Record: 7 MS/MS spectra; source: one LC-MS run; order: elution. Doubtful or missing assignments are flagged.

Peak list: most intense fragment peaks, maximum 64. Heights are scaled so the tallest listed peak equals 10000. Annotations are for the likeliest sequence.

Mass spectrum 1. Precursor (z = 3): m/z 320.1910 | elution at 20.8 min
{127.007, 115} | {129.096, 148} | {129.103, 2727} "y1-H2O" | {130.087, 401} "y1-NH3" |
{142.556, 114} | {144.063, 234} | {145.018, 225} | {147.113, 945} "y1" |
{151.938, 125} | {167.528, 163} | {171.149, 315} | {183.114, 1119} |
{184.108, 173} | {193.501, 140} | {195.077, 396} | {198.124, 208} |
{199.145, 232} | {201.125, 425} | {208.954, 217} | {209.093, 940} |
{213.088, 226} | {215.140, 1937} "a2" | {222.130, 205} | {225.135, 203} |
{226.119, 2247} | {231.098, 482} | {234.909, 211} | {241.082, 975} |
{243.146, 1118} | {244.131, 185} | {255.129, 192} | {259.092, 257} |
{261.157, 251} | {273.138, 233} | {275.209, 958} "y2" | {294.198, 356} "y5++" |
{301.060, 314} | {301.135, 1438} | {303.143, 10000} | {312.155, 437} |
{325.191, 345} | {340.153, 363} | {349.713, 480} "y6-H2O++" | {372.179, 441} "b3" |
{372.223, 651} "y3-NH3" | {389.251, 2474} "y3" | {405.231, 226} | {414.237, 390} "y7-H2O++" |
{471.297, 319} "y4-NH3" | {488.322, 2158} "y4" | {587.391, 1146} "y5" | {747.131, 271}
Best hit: LEEVVNKK
Reliability: 99%
Lower-ranked matches: n/a
Mods: none | Chemical formula: C42H75N11O14

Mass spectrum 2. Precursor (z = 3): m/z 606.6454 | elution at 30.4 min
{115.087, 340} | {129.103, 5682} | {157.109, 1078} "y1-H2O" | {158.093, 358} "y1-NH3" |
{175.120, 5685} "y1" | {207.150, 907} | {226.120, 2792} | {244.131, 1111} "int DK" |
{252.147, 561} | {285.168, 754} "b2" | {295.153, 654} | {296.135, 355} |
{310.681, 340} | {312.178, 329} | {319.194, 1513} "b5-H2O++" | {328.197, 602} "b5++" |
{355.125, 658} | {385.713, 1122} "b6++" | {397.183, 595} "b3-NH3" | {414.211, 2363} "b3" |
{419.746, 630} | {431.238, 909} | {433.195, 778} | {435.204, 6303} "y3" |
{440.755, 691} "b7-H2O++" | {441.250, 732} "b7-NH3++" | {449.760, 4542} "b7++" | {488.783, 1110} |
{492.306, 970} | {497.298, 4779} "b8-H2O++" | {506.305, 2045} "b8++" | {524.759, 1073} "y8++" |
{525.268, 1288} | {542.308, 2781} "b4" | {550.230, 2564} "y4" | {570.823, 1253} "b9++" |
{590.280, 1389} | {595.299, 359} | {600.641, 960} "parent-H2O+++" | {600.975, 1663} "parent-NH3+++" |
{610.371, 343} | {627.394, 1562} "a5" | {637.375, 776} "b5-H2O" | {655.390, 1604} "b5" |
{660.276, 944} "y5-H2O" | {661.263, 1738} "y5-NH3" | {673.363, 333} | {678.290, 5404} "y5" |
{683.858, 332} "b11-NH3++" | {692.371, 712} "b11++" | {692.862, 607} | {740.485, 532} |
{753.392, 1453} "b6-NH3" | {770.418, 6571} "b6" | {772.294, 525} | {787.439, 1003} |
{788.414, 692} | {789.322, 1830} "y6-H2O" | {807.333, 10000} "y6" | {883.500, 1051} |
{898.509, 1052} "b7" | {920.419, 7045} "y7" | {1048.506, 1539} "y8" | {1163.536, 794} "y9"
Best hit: RQEKIDKLEQDMER
Reliability: 99%
Lower-ranked matches: n/a
Mods: none | Chemical formula: C74H128N24O27S

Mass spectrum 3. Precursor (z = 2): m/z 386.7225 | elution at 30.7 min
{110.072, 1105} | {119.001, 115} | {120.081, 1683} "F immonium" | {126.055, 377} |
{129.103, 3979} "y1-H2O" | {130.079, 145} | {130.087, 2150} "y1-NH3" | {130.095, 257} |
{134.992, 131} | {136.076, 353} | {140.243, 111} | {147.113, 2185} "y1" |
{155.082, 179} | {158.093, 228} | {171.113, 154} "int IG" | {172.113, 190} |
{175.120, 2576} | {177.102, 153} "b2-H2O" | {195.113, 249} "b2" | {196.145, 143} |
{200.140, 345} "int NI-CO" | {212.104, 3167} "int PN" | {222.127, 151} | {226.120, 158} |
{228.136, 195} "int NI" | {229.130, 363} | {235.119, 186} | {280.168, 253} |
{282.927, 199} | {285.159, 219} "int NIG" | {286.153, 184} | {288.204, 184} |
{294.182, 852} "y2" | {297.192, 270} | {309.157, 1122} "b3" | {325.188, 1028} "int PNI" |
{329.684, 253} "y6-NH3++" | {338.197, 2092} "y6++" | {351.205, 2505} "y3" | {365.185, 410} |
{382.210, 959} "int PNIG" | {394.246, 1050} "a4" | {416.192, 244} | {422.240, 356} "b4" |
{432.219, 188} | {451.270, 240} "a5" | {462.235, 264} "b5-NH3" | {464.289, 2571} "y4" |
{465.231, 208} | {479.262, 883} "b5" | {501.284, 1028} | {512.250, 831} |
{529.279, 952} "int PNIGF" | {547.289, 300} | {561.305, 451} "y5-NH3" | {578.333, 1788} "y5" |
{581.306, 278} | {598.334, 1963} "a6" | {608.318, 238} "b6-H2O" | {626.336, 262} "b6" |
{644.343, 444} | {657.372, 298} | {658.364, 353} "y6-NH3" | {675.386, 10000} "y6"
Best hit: PPNIGFK
Reliability: 99%
Lower-ranked matches: n/a
Mods: none | Chemical formula: C37H57N9O9

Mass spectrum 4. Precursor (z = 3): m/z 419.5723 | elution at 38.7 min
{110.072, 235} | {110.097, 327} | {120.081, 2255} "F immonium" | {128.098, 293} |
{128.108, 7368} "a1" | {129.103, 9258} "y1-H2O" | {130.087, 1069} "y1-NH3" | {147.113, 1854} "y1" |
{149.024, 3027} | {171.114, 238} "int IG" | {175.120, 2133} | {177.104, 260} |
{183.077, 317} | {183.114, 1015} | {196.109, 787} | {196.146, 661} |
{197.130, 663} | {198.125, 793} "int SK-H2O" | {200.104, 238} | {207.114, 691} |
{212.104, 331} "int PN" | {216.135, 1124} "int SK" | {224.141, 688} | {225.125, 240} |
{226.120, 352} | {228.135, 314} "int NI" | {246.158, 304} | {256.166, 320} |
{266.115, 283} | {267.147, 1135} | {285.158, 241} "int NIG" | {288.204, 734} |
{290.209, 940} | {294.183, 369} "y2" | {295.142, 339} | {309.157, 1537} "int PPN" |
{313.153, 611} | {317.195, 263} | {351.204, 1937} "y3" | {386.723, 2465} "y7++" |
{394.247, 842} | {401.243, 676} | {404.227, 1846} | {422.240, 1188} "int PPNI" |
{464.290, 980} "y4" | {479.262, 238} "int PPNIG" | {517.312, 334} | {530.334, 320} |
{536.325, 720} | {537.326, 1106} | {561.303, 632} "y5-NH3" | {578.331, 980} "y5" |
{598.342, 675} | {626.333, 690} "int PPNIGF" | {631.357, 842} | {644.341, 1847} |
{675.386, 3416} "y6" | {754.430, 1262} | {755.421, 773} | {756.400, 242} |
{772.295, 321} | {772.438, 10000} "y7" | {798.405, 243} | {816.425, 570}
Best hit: (+42.01)-LNSKPPNIGFK
Reliability: 99%
Lower-ranked matches: n/a
Mods: acetylation on the N-terminus | Chemical formula: C58H93N15O16

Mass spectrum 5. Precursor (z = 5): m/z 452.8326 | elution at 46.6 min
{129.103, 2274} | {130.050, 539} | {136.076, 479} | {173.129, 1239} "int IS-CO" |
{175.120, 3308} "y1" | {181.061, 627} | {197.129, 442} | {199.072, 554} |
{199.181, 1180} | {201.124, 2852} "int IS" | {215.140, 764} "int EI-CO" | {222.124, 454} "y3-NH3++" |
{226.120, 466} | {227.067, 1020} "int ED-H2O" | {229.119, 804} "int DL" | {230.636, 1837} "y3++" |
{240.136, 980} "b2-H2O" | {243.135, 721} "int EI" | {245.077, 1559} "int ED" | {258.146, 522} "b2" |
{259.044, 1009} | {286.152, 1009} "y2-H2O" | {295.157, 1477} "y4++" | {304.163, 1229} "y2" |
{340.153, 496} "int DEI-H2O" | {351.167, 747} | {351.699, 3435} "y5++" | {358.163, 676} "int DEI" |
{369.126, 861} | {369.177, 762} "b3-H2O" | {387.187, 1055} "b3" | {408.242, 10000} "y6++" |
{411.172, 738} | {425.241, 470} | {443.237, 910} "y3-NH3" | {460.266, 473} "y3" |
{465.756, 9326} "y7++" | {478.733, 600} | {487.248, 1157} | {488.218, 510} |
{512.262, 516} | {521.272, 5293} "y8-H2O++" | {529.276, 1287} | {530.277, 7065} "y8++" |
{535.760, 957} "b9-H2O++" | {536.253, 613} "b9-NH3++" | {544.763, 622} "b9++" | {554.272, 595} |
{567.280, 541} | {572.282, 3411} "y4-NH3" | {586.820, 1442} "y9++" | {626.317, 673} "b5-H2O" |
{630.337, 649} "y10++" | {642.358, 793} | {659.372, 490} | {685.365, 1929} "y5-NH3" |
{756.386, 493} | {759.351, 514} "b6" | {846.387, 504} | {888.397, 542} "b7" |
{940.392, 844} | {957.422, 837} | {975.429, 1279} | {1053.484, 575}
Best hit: KEEKEDEISLEDLIERER
Reliability: 99%
Lower-ranked matches: n/a
Mods: none | Chemical formula: C94H158N26O38

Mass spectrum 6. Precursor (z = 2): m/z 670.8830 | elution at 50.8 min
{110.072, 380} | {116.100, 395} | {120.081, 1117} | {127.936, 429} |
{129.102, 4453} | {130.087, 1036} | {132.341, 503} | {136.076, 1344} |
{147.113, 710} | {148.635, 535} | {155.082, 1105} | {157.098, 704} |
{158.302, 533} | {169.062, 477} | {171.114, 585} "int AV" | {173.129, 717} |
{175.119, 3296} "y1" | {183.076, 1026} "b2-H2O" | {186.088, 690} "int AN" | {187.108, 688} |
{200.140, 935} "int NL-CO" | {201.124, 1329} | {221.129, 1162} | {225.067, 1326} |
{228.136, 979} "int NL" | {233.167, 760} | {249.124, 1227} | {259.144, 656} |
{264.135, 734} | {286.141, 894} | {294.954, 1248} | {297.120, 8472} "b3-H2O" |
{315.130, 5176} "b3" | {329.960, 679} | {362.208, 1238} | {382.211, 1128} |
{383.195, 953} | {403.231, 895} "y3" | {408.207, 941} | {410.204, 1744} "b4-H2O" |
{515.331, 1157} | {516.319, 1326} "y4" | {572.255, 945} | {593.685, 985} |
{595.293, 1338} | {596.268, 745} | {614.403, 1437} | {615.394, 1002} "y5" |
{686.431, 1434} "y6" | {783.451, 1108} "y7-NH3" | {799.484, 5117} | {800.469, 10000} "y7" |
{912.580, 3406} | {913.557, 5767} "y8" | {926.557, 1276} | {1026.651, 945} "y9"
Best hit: EANLLNAVIVQ(+0.98)R
Reliability: 99%
Lower-ranked matches: n/a
Mods: deamidation on Q11 | Chemical formula: C58H101N17O19

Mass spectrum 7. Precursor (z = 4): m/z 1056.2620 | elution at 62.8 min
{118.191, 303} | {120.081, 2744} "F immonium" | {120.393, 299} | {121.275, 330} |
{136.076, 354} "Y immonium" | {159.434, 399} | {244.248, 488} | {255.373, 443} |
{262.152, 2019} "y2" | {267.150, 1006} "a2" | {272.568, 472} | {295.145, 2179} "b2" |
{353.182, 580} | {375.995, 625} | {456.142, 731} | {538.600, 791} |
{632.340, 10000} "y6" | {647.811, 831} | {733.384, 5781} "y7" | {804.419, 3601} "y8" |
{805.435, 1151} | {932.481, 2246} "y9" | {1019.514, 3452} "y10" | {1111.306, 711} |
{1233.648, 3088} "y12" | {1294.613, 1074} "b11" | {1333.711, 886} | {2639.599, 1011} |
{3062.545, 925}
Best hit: FFLESAGWDLQIALASFYEDGGDEDIVTISQATPSSVSR
Reliability: 60%
Lower-ranked matches: n/a

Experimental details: Biological source: Homo sapiens. The digestion used trypsin. These are HCD spectra.